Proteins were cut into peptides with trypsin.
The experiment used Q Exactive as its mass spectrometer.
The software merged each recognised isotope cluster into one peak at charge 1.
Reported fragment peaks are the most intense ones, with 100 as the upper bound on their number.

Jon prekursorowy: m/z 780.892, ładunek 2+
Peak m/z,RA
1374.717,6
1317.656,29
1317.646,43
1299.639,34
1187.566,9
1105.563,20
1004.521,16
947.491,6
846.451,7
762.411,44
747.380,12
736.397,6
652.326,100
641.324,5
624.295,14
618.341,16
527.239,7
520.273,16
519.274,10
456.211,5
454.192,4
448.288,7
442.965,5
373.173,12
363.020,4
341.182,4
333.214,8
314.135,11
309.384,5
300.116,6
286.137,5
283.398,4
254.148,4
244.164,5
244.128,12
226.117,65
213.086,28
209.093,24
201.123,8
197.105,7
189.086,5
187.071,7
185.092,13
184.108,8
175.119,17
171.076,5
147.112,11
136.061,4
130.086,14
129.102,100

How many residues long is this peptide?
15 residues long.

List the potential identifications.
DKPDTGTVEVGESVK (prob. 99%)

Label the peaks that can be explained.
y1-H2O = 129.102 | y1-NH3 = 130.086 | y1 = 147.112 | b2-H2O = 226.117 | b2 = 244.128 | int. EVG = 286.137 | int. PDT = 314.135 | y3 = 333.214 | b3 = 341.182 | int. VGES = 373.173 | b4 = 456.211 | y5 = 519.274 | y6 = 618.341 | y7 = 747.380 | y8 = 846.451 | y9 = 947.491 | y10 = 1004.521 | y11 = 1105.563 | y13-H2O = 1299.639 | y13 = 1317.656

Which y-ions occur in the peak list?
y1, y3, y5, y6, y7, y8, y9, y10, y11 and y13.